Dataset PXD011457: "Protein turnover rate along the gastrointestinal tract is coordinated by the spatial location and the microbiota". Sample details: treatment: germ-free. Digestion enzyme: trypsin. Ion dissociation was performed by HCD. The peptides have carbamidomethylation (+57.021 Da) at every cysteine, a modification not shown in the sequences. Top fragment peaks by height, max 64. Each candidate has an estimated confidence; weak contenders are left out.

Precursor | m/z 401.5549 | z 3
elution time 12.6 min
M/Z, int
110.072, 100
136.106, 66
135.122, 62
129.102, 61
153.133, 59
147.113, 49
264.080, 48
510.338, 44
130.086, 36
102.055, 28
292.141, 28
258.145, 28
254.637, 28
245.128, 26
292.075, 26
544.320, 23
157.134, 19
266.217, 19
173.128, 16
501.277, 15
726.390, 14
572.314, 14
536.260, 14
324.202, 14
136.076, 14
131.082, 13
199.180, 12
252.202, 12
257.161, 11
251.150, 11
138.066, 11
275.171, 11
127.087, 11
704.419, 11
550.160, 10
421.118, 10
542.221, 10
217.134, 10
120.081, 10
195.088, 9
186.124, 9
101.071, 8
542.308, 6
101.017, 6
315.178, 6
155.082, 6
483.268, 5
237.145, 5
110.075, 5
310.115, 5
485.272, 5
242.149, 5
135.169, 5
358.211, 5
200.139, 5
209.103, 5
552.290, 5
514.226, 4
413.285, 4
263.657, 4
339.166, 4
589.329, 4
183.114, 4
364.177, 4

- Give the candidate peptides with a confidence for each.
  ASRVSAENLQK, 0.99

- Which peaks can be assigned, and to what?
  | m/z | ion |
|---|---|
| 147.113 | y1 |
| 275.171 | y2 |
| 315.178 | b3 |
| 501.277 | b5 |
| 572.314 | b6 |
| 129.102 | y1-H2O |
| 130.086 | y1-NH3 |
| 257.161 | y2-H2O |
| 258.145 | y2-NH3 |
| 485.272 | y4-NH3 |
| 483.268 | b5-H2O |
| 131.082 | a2 |
| 544.320 | a6 |
| 101.071 | immonium Q |
| 102.055 | immonium E |

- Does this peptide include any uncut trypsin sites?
  The count is 1, after R3.

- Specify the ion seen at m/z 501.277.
  The ion b5 accounts for m/z 501.277: the first 5 residues (ASRVS), charge 1+.

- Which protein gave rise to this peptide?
  Protein diaphanous homolog 1 (Diaph1, O08808), residues 1030 to 1040.